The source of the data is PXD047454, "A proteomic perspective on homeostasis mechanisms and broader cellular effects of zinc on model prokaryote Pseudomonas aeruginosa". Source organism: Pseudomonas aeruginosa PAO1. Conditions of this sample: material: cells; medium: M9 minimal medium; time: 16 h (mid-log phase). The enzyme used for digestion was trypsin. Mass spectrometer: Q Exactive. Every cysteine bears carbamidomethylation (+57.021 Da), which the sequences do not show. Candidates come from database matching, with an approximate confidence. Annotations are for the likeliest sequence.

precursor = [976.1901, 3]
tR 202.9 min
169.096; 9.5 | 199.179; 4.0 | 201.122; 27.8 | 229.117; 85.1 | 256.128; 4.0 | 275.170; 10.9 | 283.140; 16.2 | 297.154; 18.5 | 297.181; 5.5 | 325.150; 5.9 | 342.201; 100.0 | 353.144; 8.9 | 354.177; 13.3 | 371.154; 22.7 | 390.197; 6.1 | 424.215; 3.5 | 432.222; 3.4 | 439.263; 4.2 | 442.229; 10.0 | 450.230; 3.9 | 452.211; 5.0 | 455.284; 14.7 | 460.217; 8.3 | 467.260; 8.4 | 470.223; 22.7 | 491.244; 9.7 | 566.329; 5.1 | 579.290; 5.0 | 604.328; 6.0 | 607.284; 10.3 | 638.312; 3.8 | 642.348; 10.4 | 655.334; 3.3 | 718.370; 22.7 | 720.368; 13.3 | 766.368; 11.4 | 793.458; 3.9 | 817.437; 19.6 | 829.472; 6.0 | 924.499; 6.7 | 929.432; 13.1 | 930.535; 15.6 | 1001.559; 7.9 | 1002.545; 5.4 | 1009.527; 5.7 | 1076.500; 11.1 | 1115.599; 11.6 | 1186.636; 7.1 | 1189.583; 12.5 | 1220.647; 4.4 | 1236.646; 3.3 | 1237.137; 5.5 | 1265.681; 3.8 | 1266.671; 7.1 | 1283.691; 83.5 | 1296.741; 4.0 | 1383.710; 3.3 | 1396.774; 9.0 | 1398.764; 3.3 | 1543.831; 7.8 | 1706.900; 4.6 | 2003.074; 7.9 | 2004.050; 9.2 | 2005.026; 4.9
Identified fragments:
275.170 → y3
390.197 → y4
491.244 → y5
604.328 → y6
718.370 → y7
817.437 → y8
1001.559 → y10
1115.599 → y11
1186.636 → y12
1283.691 → y13
642.348 → y13(2+)
1396.774 → y14
1543.831 → y15
1706.900 → y16
1236.646 → y24(2+)
229.117 → b2
342.201 → b3
455.284 → b4
924.499 → b9
1220.647 → b12
1383.710 → b13
1265.681 → y13-18
1266.671 → y13-17
201.122 → a2
169.096 → internal PA
256.128 → internal PGT
283.140 → internal PAN
297.154 → internal PAQ
354.177 → internal PANA
371.154 → internal PGTD
460.217 → internal PAQY
467.260 → internal PANAL
470.223 → internal PGTDV
566.329 → internal PANALV
607.284 → internal PAQYF
720.368 → internal PAQYFL
1237.137 → y24(2+) iso1
Best hit: DLLLPGTDVPAQYFLPANALVNLTDGAK - very strong, 99%
Explained intensity: 78%
Bond coverage: 17 of 27
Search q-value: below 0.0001
Protein match: DNA-directed RNA polymerase subunit beta' (rpoC, Q9HWC9)
Observed mass: 2925.548 Da
Residues the ladder does not order: D1-L2, P5-V9, P10-Q12, A19-L20, G26-K28